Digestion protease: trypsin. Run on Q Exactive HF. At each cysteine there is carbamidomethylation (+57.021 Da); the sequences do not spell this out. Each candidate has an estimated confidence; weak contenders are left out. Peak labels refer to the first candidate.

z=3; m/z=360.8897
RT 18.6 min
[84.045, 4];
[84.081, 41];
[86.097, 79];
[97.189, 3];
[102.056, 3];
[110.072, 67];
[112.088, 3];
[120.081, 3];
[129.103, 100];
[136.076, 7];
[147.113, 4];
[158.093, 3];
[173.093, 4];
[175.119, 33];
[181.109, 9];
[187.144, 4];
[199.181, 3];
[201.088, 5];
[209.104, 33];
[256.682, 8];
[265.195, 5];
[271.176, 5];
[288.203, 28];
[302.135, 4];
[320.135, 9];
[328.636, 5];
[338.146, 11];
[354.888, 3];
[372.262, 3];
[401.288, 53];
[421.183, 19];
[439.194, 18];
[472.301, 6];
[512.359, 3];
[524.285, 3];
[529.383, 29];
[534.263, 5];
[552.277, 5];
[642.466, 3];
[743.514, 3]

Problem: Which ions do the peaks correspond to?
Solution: {"175.119": "y1 +R", "288.203": "y2 +L", "401.288": "y3 +I", "529.383": "y4 +K", "265.195": "y4^2", "642.466": "y5 +I", "743.514": "y6 +T", "372.262": "y6^2", "472.301": "y8^2 +AE", "209.104": "b2 +HA", "338.146": "b3 +E", "439.194": "b4 +T", "552.277": "b5 +I", "158.093": "y1-NH3", "271.176": "y2-NH3", "512.359": "y4-NH3", "256.682": "y4-NH3^2", "320.135": "b3-H2O", "421.183": "b4-H2O", "534.263": "b5-H2O", "181.109": "a2", "524.285": "a5", "354.888": "precursor-H2O^3", "173.093": "internal-AE-CO", "201.088": "internal-AE", "302.135": "internal-AET", "84.045": "imm E-H2O", "84.081": "imm K-NH3", "86.097": "imm L/I", "102.056": "imm E", "110.072": "imm H", "112.088": "imm R-NH3"}

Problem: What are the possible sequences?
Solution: HAETIKILR
Match probability: 99%
Other possibilities: nothing close

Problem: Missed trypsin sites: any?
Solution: 1, C-terminal to K6.

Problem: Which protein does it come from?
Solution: Myosin tail domain-containing protein (GEV33_012127, A0A8J6L999, Tenebrio molitor), residues 1072 to 1080 (other genes whose proteins hold it: 1).

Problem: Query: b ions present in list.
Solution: b2, b3, b4 and b5.